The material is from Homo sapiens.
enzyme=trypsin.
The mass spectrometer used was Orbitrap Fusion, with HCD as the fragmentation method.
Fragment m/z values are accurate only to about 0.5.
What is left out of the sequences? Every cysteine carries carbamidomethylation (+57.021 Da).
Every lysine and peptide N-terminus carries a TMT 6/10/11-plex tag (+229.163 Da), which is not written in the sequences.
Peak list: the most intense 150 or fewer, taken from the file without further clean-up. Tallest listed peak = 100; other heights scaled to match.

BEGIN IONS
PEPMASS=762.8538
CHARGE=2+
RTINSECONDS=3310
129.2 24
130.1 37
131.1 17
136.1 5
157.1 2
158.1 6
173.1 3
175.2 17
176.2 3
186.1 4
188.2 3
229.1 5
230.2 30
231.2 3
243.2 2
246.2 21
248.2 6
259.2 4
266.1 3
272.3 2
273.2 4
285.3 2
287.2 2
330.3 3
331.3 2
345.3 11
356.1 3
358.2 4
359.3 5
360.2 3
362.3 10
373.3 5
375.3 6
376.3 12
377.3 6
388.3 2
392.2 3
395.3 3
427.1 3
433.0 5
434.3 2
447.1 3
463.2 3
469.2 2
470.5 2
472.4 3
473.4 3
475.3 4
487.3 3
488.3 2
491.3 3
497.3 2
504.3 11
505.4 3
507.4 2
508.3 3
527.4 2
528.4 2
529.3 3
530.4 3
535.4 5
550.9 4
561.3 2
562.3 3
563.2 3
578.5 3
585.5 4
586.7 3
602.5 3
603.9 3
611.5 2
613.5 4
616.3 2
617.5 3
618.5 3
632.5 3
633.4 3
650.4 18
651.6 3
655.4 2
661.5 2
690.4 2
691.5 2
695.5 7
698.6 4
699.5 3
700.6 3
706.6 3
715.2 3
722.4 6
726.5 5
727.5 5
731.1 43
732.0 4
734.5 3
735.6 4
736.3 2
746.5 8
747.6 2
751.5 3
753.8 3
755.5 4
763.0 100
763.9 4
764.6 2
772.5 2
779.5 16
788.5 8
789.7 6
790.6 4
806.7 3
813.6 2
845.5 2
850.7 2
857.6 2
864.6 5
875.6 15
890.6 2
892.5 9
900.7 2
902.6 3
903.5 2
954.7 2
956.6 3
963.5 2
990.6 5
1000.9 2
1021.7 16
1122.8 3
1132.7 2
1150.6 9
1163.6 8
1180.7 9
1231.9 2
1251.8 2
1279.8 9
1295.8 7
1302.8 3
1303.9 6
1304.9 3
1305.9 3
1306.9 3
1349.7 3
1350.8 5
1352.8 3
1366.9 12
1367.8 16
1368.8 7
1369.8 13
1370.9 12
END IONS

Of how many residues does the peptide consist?
Peptide length = 10 residues.

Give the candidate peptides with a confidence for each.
{"DW[+3.9949]DELEEEAR": "fairly high"}

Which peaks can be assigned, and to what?
y2 at 246.2 | b3 at 650.4 | y1 at 175.2 | b4 at 779.5 | b6 at 1021.7 | y7 at 875.6 | y4 at 504.3 | b1 at 345.3 | b5 at 892.5 | b7 at 1150.6 | b8 at 1279.8 | y9 at 1180.7 | y6 at 746.5 | y9-NH3 at 1163.6 | y3 at 375.3 | b2 at 535.4 | y8 at 990.6 | b9 at 1350.8 | y5 at 633.4 | a4 at 751.5 | y4 isotope at 505.4 | b7-H2O at 1132.7 | y6 isotope at 747.6 | a2 at 507.4 | y7-H2O at 857.6